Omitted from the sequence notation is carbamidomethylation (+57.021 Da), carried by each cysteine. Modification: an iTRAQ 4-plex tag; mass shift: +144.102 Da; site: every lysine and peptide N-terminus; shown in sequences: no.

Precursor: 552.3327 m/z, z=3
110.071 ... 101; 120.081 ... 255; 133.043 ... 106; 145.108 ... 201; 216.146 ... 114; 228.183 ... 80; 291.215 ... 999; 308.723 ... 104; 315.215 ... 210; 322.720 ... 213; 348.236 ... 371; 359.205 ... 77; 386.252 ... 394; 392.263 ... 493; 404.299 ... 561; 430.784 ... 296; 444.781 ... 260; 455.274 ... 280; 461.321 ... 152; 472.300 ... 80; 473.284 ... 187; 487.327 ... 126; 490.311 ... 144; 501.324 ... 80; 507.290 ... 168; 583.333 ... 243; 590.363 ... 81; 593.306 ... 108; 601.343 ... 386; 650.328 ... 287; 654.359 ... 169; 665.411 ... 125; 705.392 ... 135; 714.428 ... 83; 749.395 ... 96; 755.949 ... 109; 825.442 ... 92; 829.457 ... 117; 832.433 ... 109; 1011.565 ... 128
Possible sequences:
- LNKPFLFDTK (very strong, 99%)
Modified residues: only the fixed ones | Formula: C71[13C]9H127N16[15N]3O18 | Calculated monoisotopic mass: 1653.9819 Da | Share of listed intensity explained: 36% | Bonds covered: 6 of 9 | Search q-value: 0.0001 | Measured neutral mass: 1653.976 Da
Fragment ions: {"imm F": 120.081, "tag ion": 145.108, "y1": 291.215, "b3^2+": 322.720, "y2": 392.263, "b5^2+": 444.781, "b6^2+": 501.324, "y3": 507.290, "y4": 654.359, "y7": 1011.565}

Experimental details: Organism: Mus musculus. Pooled sperm proteins reduced with DTT, alkylated with iodoacetamide, trypsin digested overnight, iTRAQ labelled; analysed on a Q Exactive. Conditions of this sample: material: sperm; itraq mix: Cmtm4 knockout and wild type. enzyme=trypsin. Data acquired on Q Exactive.